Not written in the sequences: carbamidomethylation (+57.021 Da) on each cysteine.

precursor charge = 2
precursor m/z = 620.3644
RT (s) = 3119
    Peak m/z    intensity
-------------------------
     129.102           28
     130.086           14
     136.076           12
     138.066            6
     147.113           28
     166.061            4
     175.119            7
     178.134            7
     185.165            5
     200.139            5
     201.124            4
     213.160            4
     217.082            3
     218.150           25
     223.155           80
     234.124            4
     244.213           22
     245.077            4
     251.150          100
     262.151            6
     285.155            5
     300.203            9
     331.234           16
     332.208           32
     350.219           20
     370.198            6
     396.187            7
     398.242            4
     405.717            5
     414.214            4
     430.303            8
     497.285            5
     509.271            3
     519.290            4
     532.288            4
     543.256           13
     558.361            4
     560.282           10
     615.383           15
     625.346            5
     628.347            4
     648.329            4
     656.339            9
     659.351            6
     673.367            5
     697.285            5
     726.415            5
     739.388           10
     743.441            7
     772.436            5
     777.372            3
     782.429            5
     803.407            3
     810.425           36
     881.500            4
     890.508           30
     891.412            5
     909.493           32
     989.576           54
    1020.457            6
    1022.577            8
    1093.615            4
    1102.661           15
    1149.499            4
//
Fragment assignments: 147.113 is y1, 218.150 is y2, 331.234 is y3, 430.303 is y4, 558.361 is y6, 615.383 is y7, 743.441 is y8, 890.508 is y9, 989.576 is y10, 1102.661 is y11, 251.150 is b2, 350.219 is b3, 497.285 is b4, 625.346 is b5, 739.388 is b7, 370.198 is b7²⁺, 810.425 is b8, 405.717 is b8²⁺, 909.493 is b9, 1022.577 is b10, 1093.615 is b11, 129.102 is y1-H2O, 130.086 is y1-NH3, 200.139 is y2-H2O, 201.124 is y2-NH3, 726.415 is y8-NH3, 332.208 is b3-H2O, 223.155 is a2, 782.429 is a8, 881.500 is a9, 185.165 is int. LV-CO, 213.160 is int. LV, 285.155 is int. GGAV
Proposed peptide: HLVFQGGAVLAK (0.99)
Mods: none; Theoretical neutral mass: 1238.7135 Da; Precursor error: +0.6 ppm; Matched intensity: 76%; Backbone bonds with an ion: 11 of 11; Organism: Entamoeba histolytica; Stretches of unproven order: none
Another precursor seems to contribute: IHYEIFNTADEEENEEKESR, charge 4, m/z 621.28; its peaks: 175.119 is y1, 262.151 is y2, 414.214 is b3, 519.290 is y4, 543.256 is b4, 648.329 is y5, 656.339 is b5, 777.372 is y6, 803.407 is b6, 891.412 is y7, 1020.457 is y8, 1149.499 is y9

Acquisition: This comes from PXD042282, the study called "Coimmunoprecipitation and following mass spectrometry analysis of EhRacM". This one is from Entamoeba histolytica HM-1:IMSS. The sample: strain: HM-1:IMSS; material: trophozoites; genotype: empty vector (pEhEx-HA mock); treatment: DSP crosslinking; medium: BIS medium; extract: anti-HA co-immunoprecipitation eluate. Proteins were cut into peptides with trypsin. Instrument | Orbitrap Fusion Lumos.